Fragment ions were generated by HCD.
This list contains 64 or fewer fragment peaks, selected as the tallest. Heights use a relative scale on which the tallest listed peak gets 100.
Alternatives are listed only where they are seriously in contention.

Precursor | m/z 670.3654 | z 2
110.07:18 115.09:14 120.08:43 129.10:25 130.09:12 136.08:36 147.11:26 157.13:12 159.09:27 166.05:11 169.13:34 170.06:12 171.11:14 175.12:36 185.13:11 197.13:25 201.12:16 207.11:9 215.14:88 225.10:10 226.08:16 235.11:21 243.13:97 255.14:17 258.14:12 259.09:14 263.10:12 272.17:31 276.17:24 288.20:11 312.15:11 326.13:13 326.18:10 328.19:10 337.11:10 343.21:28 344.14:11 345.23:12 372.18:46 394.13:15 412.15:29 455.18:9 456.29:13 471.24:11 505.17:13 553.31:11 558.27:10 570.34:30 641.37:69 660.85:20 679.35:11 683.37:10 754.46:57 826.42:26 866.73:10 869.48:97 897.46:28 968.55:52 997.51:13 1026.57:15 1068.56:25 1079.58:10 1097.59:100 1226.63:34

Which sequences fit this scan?
IEEVDLANLAPR (confidence 99%)

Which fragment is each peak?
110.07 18 unknown
115.09 14 unknown
120.08 43 unknown
129.10 25 unknown
130.09 12 unknown
136.08 36 unknown
147.11 26 unknown
157.13 12 internal-LA-CO
159.09 27 unknown
166.05 11 unknown
169.13 34 unknown
170.06 12 unknown
171.11 14 unknown
175.12 36 y1
185.13 11 internal-LA
197.13 25 unknown
201.12 16 unknown
207.11 9 unknown
215.14 88 a2
225.10 10 unknown
226.08 16 unknown
235.11 21 unknown
243.13 97 b2
255.14 17 y2-NH3
258.14 12 unknown
259.09 14 internal-EE
263.10 12 unknown
272.17 31 y2
276.17 24 unknown
288.20 11 unknown
312.15 11 unknown
326.13 13 internal-EVD-H2O
326.18 10 y3-NH3
328.19 10 internal-VDL
337.11 10 unknown
343.21 28 y3
344.14 11 internal-EVD
345.23 12 unknown
372.18 46 b3
394.13 15 unknown
412.15 29 unknown
455.18 9 unknown
456.29 13 y4
471.24 11 b4
505.17 13 unknown
553.31 11 y5-NH3
558.27 10 unknown
570.34 30 y5
641.37 69 y6
660.85 20 unknown
679.35 11 unknown
683.37 10 unknown
754.46 57 y7
826.42 26 unknown
866.73 10 unknown
869.48 97 y8
897.46 28 unknown
968.55 52 y9
997.51 13 unknown
1026.57 15 unknown
1068.56 25 b10
1079.58 10 y10-H2O
1097.59 100 y10
1226.63 34 y11